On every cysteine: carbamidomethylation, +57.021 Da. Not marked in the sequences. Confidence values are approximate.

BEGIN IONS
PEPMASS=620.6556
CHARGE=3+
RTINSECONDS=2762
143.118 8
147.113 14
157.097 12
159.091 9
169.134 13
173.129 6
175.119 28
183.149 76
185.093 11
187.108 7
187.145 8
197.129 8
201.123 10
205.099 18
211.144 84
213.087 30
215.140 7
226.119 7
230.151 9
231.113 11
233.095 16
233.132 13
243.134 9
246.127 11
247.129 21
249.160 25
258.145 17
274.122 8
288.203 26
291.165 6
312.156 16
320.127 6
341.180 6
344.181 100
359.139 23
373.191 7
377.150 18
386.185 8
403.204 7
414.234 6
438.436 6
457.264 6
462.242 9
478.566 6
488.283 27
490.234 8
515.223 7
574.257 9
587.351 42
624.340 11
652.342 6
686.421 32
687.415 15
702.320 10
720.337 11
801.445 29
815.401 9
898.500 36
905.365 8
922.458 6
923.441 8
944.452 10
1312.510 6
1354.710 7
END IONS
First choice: FGSGNKELEPDVVAELR
Probability correct: 99%
Monoisotopic mass: 1858.9425 Da
Backbone bonds with an ion: 9 of 16
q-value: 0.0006
Source protein: DNA polymerase alpha subunit B (MMYC01_206273, A0A175W5E6)
Measured neutral mass: 1858.945 Da
Order taken from the database: F1-G2, S3-E7, L8-E9, A14-E15
Matched peaks: y1 at 175.119 | b2 at 205.099 | b3-H2O at 274.122 | y2 at 288.203 | internal-PDV at 312.156 | y4 at 488.283 | b6-NH3 at 574.257 | y5 at 587.351 | y6 at 686.421 | b7-H2O at 702.320 | b7 at 720.337 | y7 at 801.445 | b8-H2O at 815.401 | y8 at 898.500 | b9-H2O at 944.452

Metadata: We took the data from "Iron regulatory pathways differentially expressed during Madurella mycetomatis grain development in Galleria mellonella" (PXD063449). The sample was sourced from Madurella mycetomatis. The sample: strain: MM55; material: mycelia; treatment: iron limitation; time: 7 days; medium: iron-deplete yeast nitrogen base with glucose and glutamine, pH 6.5; extract: SDS lysate, FASP tryptic digest. The peptides come from proteins digested with trypsin. The spectra come from Q Exactive, and fragmentation was by HCD.